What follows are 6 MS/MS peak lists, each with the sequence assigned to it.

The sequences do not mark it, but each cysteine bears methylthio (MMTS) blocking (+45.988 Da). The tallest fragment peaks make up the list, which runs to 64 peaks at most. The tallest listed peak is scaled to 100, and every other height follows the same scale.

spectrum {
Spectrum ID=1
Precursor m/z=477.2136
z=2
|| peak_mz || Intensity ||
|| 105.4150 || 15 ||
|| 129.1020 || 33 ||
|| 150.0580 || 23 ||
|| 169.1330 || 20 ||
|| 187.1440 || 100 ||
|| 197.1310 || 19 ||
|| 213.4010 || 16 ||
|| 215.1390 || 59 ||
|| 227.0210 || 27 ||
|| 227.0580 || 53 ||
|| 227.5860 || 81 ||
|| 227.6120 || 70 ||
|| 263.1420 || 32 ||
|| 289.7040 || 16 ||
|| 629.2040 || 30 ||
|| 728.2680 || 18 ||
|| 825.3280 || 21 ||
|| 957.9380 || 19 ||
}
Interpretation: KPVCGVCR
Chance of being right: 0.90
Mods: only the fixed ones
Formula: C37H68N12O9S4
Residues the ladder does not order: C4-R8
Peak annotations: 629.20 = y5; 728.27 = y6; 825.33 = y7

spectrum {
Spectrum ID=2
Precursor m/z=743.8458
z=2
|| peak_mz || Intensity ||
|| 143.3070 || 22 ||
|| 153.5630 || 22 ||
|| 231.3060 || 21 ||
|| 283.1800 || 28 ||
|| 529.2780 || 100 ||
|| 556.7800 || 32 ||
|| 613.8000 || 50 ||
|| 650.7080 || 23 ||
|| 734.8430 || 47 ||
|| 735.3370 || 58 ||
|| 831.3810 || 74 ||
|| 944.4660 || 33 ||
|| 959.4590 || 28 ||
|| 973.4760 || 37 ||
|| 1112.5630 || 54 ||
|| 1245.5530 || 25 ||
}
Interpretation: EMNPALGIDCLHK
Chance of being right: 0.90
Mods: only the fixed ones
Formula: C62H103N17O19S3
Residues the ladder does not order: E1-M2, P4-A5, G7-K13
Peak annotations: 556.78 = y10++; 613.80 = y11++; 734.84 = prec-H2O++; 735.34 = prec-NH3++; 831.38 = y7; 944.47 = y8; 1112.56 = y10

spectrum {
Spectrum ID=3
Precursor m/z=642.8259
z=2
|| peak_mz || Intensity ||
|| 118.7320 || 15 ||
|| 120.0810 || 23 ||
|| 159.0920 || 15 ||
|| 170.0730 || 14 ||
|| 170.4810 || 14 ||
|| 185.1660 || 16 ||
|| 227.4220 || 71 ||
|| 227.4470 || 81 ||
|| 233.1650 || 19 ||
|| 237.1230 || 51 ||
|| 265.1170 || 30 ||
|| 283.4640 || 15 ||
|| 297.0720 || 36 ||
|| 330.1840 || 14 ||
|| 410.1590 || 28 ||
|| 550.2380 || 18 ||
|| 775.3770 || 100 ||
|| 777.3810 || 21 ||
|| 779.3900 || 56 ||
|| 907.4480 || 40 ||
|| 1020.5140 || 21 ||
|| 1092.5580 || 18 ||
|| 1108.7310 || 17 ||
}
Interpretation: TYIQCIAAISR
Chance of being right: 0.90
Mods: only the fixed ones
Formula: C55H93N15O16S2
Residues the ladder does not order: T1-Y2, C5-R11
Peak annotations: 237.12 = a2; 265.12 = b2; 779.39 = y7; 907.45 = y8; 1020.51 = y9

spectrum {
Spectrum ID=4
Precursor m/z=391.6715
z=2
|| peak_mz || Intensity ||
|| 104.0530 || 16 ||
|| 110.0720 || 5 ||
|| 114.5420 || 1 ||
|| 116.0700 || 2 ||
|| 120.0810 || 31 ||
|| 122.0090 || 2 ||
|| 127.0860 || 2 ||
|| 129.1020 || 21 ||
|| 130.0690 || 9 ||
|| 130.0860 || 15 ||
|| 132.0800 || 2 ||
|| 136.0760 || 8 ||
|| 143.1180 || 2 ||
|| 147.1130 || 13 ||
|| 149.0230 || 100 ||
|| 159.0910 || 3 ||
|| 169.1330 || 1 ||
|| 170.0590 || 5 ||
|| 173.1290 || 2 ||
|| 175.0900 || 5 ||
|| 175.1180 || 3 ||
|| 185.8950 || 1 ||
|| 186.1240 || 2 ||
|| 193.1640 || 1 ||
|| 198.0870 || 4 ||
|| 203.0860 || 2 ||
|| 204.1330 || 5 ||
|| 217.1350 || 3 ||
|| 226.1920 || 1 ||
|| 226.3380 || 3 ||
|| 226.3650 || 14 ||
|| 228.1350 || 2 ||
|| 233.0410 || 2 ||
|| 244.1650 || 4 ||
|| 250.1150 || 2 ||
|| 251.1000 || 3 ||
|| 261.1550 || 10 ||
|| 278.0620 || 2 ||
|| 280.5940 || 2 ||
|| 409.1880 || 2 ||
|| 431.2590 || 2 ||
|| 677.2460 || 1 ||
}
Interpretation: MACGLGGK
Chance of being right: 0.98
Mods: only the fixed ones
Formula: C30H55N9O9S3
Residues the ladder does not order: M1-A2, G4-L5
Peak annotations: 104.05 = immonium M; 129.10 = y1-H2O; 130.09 = y1-NH3; 147.11 = y1; 175.09 = a2; 186.12 = y2-H2O; 203.09 = b2; 204.13 = y2; 228.14 = int. GLG; 261.16 = y3; 278.06 = int. ACG; 431.26 = y5

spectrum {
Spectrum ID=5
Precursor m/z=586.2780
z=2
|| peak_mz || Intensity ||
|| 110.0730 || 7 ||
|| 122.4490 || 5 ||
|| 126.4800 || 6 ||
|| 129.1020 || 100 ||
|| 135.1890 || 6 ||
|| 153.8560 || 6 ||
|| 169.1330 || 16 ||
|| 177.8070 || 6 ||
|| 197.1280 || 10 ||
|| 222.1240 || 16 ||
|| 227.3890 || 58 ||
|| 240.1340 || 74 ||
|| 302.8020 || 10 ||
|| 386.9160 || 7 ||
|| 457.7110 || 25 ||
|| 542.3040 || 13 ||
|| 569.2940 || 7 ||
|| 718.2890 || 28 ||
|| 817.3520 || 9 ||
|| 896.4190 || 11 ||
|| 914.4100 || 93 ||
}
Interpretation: EKPVCGTTYK
Chance of being right: 0.90
Mods: only the fixed ones
Formula: C50H82N12O16S2
Residues the ladder does not order: E1-K2, G6-K10
Peak annotations: 129.10 = y1-H2O; 169.13 = int. PV-CO; 197.13 = int. PV; 240.13 = b2-H2O; 457.71 = y8++; 569.29 = y5; 718.29 = y6; 817.35 = y7; 914.41 = y8

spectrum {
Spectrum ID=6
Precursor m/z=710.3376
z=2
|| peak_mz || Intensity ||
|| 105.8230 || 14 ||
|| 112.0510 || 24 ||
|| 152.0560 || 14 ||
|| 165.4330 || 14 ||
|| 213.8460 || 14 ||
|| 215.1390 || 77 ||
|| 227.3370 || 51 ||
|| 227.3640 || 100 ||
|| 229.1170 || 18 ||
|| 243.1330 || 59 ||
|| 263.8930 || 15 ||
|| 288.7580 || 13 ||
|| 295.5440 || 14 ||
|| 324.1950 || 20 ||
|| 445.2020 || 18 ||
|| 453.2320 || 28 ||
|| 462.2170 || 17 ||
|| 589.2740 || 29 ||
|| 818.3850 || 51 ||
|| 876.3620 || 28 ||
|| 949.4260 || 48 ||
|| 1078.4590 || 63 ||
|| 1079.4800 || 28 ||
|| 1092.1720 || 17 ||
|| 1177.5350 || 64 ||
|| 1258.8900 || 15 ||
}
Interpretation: EIVEMNEIEEGK
Chance of being right: 0.90
Mods: none
Formula: C59H98N14O24S
Residues the ladder does not order: E1-I2, N6-I8, E9-K12
Peak annotations: 215.14 = a2; 229.12 = int. VE; 243.13 = b2; 453.23 = b4-H2O; 462.22 = y4; 589.27 = y10++; 818.39 = y7; 949.43 = y8; 1078.46 = y9; 1177.54 = y10

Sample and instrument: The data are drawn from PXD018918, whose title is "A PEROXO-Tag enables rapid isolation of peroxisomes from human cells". Taxonomy: Homo sapiens. Recorded for this sample: strain: HEK293T; material: whole-cell lysate; extract: none (whole-cell digest); pool: Control-PEROXO and HA-PEROXO cells combined, high pH fractionated. Digested with trypsin. Acquisition instrument: Q Exactive HF-X.